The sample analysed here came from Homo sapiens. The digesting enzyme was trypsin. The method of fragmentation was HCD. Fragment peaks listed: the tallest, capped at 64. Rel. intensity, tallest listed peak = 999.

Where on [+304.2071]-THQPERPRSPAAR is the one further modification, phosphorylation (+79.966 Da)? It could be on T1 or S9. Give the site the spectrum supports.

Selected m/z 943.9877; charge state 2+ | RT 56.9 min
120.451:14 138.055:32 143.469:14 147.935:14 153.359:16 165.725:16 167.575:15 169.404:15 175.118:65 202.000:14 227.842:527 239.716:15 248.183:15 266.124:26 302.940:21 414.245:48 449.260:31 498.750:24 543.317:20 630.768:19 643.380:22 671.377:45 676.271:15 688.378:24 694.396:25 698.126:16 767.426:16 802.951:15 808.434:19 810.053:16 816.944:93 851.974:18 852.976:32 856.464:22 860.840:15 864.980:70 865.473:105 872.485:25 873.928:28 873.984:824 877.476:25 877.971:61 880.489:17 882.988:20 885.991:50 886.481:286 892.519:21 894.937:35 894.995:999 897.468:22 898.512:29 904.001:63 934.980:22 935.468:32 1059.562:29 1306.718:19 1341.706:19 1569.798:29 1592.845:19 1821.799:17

Site: S9. Peptide: [+304.2071]-THQPERPRS[+79.9663]PAAR. The evidence from b2+ at 543.317, b3+ at 671.377 and b5+ at 897.468 fits S9 and not T1.

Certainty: 0.99
Peak annotations: 175.118: y1+; 414.245: y4+; 543.317: b2+; 643.380: a3+; 671.377: b3+; 688.378: b9-H3PO4++; 892.519: y8-H3PO4+; 894.995: prec-H3PO4++; 897.468: b5+; 934.980: prec-H2O++; 935.468: prec-NH3++; 1306.718: b8+